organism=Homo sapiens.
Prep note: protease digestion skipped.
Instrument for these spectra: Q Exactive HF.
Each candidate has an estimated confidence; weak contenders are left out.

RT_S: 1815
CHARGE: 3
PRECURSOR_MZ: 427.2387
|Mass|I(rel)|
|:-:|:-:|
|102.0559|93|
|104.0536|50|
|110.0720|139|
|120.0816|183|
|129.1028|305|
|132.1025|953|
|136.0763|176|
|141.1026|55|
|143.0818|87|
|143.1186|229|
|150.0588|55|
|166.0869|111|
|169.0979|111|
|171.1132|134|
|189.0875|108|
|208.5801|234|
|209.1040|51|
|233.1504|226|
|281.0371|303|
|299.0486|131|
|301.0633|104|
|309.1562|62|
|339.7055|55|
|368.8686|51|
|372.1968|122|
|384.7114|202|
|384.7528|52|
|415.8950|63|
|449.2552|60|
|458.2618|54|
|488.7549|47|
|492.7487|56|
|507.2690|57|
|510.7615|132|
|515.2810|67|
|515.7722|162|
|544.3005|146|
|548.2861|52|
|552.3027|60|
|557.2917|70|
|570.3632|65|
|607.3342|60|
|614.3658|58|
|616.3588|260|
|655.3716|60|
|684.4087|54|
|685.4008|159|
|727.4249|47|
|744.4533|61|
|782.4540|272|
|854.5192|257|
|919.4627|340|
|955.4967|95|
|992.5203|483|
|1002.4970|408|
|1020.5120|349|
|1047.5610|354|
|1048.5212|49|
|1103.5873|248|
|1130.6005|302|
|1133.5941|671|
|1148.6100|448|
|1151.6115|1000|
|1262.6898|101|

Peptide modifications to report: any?
Modifications to report: none.

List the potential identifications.
KPRSFKSTDTL
Match probability: 0.99

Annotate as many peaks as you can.
132.1025 y1 | 233.1504 y2 | 1151.6115 y10 | 616.3588 b5 | 744.4533 b6 | 1047.5610 b9 | 1148.6100 b10 | 1133.5941 y10-H2O | 727.4249 b6-NH3 | 458.2618 b8-NH3++ | 515.2810 b9-H2O++ | 515.7722 b9-NH3++ | 1130.6005 b10-H2O | 189.0875 int ST | 120.0816 immonium F